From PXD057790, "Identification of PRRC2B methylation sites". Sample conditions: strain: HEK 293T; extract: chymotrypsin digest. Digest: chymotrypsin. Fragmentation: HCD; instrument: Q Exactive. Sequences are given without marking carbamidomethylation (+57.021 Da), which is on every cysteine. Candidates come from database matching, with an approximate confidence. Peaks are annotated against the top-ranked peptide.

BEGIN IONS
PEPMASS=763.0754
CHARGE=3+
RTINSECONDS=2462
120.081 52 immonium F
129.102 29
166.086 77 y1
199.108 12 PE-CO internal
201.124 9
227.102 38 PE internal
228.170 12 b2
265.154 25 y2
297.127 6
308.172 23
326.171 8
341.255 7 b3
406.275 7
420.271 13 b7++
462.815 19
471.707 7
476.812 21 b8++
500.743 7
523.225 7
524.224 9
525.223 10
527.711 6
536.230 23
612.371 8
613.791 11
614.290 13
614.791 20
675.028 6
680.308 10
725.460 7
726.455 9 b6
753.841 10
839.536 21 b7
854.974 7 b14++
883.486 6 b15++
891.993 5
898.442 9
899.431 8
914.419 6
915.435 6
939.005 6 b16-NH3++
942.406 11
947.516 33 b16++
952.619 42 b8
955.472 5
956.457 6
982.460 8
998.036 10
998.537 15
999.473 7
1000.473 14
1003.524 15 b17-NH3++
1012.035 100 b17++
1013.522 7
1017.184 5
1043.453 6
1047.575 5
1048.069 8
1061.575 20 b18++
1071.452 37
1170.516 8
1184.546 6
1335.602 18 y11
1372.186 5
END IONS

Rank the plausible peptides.
1. VKIKQEILPEERMNGQEVF (99%)

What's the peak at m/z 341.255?
m/z: 341.255 | Ion: b3 | Description: the first 3 residues (VKI), charge 1+

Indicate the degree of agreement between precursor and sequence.
Calculated m/z 763.0753 implies an error of +0.1 ppm.